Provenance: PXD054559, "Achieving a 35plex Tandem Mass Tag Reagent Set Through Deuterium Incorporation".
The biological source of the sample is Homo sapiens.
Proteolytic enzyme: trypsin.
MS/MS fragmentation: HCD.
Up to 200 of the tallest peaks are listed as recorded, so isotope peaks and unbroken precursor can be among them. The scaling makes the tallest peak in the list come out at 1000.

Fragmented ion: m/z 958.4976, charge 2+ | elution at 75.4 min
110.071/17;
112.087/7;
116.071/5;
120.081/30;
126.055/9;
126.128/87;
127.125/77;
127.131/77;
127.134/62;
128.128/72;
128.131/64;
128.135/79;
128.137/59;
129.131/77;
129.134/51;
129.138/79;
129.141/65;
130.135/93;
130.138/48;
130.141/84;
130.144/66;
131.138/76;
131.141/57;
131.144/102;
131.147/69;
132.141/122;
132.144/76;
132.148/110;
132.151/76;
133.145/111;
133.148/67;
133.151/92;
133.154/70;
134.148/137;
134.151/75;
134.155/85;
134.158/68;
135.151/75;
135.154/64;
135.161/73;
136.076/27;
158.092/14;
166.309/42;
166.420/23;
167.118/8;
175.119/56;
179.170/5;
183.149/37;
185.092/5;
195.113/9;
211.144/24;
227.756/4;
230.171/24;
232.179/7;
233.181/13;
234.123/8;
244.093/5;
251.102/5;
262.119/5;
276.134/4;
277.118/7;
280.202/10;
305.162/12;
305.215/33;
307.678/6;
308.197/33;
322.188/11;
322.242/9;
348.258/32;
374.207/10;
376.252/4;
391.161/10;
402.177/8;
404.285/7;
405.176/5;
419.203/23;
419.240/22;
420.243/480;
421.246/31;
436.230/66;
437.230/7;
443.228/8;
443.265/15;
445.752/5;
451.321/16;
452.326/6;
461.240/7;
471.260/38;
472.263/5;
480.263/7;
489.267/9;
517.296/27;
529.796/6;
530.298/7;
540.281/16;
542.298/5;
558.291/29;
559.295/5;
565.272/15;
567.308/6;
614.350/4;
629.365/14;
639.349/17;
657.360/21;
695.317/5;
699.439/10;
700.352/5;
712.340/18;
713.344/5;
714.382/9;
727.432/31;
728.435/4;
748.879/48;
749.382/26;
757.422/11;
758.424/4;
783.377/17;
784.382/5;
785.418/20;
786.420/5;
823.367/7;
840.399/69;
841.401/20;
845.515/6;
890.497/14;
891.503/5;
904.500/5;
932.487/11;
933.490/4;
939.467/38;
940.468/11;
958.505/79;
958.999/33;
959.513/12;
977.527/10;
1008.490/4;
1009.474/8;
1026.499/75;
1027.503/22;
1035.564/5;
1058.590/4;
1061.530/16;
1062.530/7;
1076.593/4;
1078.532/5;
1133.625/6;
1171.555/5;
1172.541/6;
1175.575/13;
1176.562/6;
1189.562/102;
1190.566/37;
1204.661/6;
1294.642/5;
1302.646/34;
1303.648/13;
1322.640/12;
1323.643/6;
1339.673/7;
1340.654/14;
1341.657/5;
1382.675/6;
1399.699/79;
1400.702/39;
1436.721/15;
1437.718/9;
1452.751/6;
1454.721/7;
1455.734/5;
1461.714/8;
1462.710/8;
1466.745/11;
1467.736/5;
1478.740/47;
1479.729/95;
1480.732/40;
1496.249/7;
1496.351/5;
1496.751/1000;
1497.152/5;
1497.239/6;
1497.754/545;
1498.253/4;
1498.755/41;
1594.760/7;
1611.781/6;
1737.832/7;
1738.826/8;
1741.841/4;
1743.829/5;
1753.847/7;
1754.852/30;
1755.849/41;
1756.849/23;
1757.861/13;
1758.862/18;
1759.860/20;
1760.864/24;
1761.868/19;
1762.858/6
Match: (tmtpro)-DPPIYSVGAFENFR, probability 0.99
PTMs: a TMTpro tag on the N-terminus
Formula: C83[13C]7H131N19[15N]2O25
Calculated mass: 1914.9801 Da
Mass error: +0.3 ppm
Bonds covered: 13 of 13
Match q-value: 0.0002
Protein: RNA-binding protein 12B (RBM12B, Q8IXT5)
Protein positions: 515-528
Observed mass: 1914.981 Da
Labelled peaks: imm. R-NH3 (112.087), imm. F (120.081), tag reporter (126.128), tag reporter (127.125), tag reporter (127.131), tag reporter (127.134), tag reporter (128.128), tag reporter (128.131), tag reporter (128.135), tag reporter (128.137), tag reporter (129.131), tag reporter (129.134), tag reporter (129.138), tag reporter (129.141), tag reporter (130.135), tag reporter (130.138), tag reporter (130.141), tag reporter (130.144), tag reporter (131.138), tag reporter (131.141), tag reporter (131.144), tag reporter (131.147), tag reporter (132.141), tag reporter (132.144), tag reporter (132.148), tag reporter (132.151), tag reporter (133.145), tag reporter (133.148), tag reporter (133.151), tag reporter (133.154), tag reporter (134.148), tag reporter (134.151), tag reporter (134.155), tag reporter (134.158), tag reporter (135.151), tag reporter (135.154), tag reporter (135.161), imm. Y (136.076), y1-NH3 (158.092), internal-PP-CO (167.118), y1 (175.119), internal-PI-CO (183.149), internal-PP (195.113), internal-PI (211.144), internal-NF-CO (234.123), internal-EN (244.093), internal-YS (251.102), internal-NF (262.119), internal-GAF (276.134), internal-FE (277.118), y2-NH3 (305.162), tag ion (305.215), internal-PPI (308.197), y2 (322.188), internal-PIY (374.207), internal-FEN (391.161), internal-GAFE (405.176), y3-NH3 (419.203), b1 (420.243), b1+i (421.246), y3 (436.230), y3+i (437.230), internal-PIYS (461.240), internal-PPIY (471.260), internal-PPIY+i (472.263), b2 (517.296), internal-PPIYS (558.291), internal-PPIYS+i (559.295), y4 (565.272), b3 (614.350), internal-PPIYSV (657.360), y5-NH3 (695.317), a4 (699.439), y12^2 (700.352), y5 (712.340), y5+i (713.344), b4 (727.432), b4+i (728.435), y13^2 (748.879), y13^2+i (749.382), y6 (783.377), y6+i (784.382), y7-NH3 (823.367), y7 (840.399), y7+i (841.401), b5 (890.497), b5+i (891.503), y8 (939.467), y8+i (940.468), b6 (977.527), y9-H2O (1008.490), y9-NH3 (1009.474), y9 (1026.499), y9+i (1027.503), b7-H2O (1058.590), b7 (1076.593), b8 (1133.625), y10-H2O (1171.555), y10-NH3 (1172.541), y10 (1189.562), y10+i (1190.566), b9 (1204.661), y11 (1302.646), y11+i (1303.648), y12-NH3 (1382.675), y12 (1399.699), y12+i (1400.702), y13-H2O (1478.740), y13-NH3 (1479.729), y13-NH3+i (1480.732), y13 (1496.751), y13+i (1497.754), y13+2i (1498.755)